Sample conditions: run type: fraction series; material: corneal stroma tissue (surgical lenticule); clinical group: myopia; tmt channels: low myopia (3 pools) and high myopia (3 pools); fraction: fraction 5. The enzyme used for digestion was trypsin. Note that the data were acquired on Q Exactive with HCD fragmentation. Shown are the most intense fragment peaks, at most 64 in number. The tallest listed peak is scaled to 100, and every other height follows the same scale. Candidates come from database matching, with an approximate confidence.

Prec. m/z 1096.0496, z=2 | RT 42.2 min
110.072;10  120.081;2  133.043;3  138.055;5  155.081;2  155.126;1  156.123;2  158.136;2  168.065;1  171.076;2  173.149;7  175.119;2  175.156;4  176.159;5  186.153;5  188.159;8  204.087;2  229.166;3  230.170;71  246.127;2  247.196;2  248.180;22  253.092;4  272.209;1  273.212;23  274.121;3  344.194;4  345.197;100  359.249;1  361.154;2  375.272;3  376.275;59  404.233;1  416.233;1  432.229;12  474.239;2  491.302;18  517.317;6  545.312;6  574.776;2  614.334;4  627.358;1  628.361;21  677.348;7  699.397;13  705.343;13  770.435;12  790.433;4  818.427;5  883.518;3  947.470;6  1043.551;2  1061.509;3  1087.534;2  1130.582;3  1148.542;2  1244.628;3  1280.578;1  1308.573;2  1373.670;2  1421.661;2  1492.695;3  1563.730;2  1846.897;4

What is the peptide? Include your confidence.
[TMT6plex]-N[Deamidated]SLC[Carbamidomethyl]IENSC[Carbamidomethyl]IAAHDK[TMT6plex]
ID confidence: 99%

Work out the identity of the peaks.
110.072 H immonium, 133.043 C(cam) immonium, 230.170 intact tag, 246.127 int. LC[Carbamidomethyl]-CO, 253.092 int. HD, 274.121 int. LC[Carbamidomethyl], 345.197 b1+, 359.249 y1-NH3+, 361.154 int. SLC[Carbamidomethyl], 376.275 y1+, 404.233 a2+, 432.229 b2+, 474.239 int. SLC[Carbamidomethyl]I, 491.302 y2+, 517.317 a3+, 545.312 b3+, 628.361 y3+, 677.348 a4+, 699.397 y4+, 705.343 b4+, 770.435 y5+, 790.433 a5+, 818.427 b5+, 883.518 y6+, 947.470 b6+, 1043.551 y7+, 1061.509 b7+, 1087.534 prec-NH3++, 1130.582 y8+, 1148.542 b8+, 1244.628 y9+, 1280.578 a9+, 1308.573 b9+, 1373.670 y10+, 1421.661 b10+, 1492.695 b11+, 1563.730 b12+, 1846.897 y14+

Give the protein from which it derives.
Transforming growth factor-beta-induced protein ig-h3 (TGFBI, Q15582), residues 470 to 484.